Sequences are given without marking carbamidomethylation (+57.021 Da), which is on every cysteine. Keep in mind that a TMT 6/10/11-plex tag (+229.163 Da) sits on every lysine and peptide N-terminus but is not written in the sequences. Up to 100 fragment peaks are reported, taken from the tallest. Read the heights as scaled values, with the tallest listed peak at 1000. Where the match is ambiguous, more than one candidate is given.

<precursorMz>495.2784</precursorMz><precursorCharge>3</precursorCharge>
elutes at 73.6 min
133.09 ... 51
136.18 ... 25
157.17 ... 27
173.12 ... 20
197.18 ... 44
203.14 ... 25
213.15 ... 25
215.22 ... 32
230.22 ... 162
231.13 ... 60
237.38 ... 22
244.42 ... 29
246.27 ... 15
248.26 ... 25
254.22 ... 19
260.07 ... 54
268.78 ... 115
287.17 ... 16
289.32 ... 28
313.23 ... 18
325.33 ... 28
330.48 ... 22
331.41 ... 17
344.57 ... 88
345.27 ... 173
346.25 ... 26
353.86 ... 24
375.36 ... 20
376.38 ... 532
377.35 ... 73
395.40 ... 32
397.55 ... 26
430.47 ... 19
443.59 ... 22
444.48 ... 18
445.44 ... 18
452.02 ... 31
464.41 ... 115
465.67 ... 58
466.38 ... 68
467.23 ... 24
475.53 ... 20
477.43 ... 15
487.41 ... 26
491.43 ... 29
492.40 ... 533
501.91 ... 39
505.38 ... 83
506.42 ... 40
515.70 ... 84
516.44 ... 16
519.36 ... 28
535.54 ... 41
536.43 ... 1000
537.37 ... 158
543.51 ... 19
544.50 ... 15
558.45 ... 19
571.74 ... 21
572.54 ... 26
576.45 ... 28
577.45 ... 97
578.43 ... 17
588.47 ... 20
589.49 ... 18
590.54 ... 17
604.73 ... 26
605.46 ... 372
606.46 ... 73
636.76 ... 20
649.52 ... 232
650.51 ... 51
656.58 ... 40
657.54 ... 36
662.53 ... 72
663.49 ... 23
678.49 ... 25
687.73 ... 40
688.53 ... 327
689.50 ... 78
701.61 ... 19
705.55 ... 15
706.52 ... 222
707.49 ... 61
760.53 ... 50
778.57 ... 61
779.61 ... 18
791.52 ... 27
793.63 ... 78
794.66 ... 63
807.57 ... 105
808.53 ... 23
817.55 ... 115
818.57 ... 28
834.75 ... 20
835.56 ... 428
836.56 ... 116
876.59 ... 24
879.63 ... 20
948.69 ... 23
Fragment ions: 376.38 y1, 536.43 y2, 268.78 y2(2+), 649.52 y3, 778.57 y4, 879.63 y5, 345.27 b1, 492.40 b2, 605.46 b3, 706.52 b4, 353.86 b4(2+), 835.56 b5, 948.69 b6, 519.36 y2-17, 688.53 b4-18, 817.55 b5-18, 464.41 a2, 577.45 a3, 807.57 a5, 377.35 y1 isotope, 537.37 y2 isotope, 606.46 b3 isotope, 650.51 y3 isotope, 689.50 b4-18 isotope, 707.49 b4 isotope, 779.61 y4 isotope, 818.57 b5-18 isotope, 836.56 b5 isotope
Shortlist:
- DFITEICK - 99%
Elemental formula: C61[13C]8H112N12[15N]2O19S; Theoretical neutral mass: 1482.8158 Da; Mass error: -1.6 ppm; Matched intensity: 68%; Backbone bonds with an ion: 7 of 7; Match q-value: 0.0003; Precursor neutral mass: 1482.813 Da

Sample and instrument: organism=Homo sapiens. Proteolytic enzyme: trypsin. The instrument was Orbitrap Fusion, and the fragmentation method was HCD. Fragment masses are of low resolution, good to about 0.5 m/z.